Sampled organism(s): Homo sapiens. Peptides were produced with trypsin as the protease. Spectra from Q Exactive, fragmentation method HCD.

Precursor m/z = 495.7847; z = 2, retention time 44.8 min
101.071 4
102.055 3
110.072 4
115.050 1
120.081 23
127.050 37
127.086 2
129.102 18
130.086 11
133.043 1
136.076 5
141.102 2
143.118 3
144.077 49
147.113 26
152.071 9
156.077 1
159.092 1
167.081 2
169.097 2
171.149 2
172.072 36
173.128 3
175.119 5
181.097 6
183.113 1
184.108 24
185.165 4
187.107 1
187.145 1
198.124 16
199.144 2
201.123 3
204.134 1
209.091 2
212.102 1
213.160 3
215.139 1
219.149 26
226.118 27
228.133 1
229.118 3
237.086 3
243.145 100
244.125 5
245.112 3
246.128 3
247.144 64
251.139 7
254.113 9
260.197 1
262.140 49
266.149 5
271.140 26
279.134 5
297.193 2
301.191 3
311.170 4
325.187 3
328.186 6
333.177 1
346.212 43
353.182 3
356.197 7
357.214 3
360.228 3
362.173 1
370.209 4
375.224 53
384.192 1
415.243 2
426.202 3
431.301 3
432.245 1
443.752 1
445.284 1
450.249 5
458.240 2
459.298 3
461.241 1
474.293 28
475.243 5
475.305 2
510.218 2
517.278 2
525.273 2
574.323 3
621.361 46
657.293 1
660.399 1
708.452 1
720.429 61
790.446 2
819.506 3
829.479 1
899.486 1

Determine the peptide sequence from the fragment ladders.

Precursor m/z 495.7847, charge 2+, neutral mass 989.555 Da.

The y ions, taken from the C-terminus, build up from water plus a proton (19.018):
y1 147.113: +128.095 = K
y2 262.140: +115.027 = D
y3 375.224: +113.084 = L/I
y4 474.293: +99.069 = V
y5 621.361: +147.068 = F
y6 720.429: +99.068 = V
Final y -> MH+: 270.13 = a mass that would fit N + R

Beginning at a proton (1.007), read the b ions from the N-terminus:
b1 172.072: +171.065 = N with the terminal +57.02
b2 271.140: +99.068 = V
b3 370.209: +99.069 = V
b4 517.278: +147.069 = F

For the matched peptide, (+57.02)-NVVFVIDK, the calculated mass is 989.555 Da. The masses do not tell L from I, so that choice is not read from the ladders.

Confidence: good
Identified fragments: 147.113 y1 | 262.140 y2 | 375.224 y3 | 474.293 y4 | 621.361 y5 | 720.429 y6 | 172.072 b1 | 271.140 b2 | 370.209 b3 | 517.278 b4 | 129.102 y1-H2O | 130.086 y1-NH3 | 245.112 y2-NH3 | 357.214 y3-H2O | 254.113 b2-NH3 | 353.182 b3-NH3 | 144.077 a1 | 243.145 a2 | 171.149 int VV-CO | 185.165 int VI-CO | 199.144 int VV | 201.123 int ID-CO | 213.160 int VI | 219.149 int VF-CO | 229.118 int ID | 247.144 int VF | 328.186 int VID | 346.212 int VVF | 360.228 int FVI | 445.284 int VVFV | 459.298 int VFVI | 120.081 imm F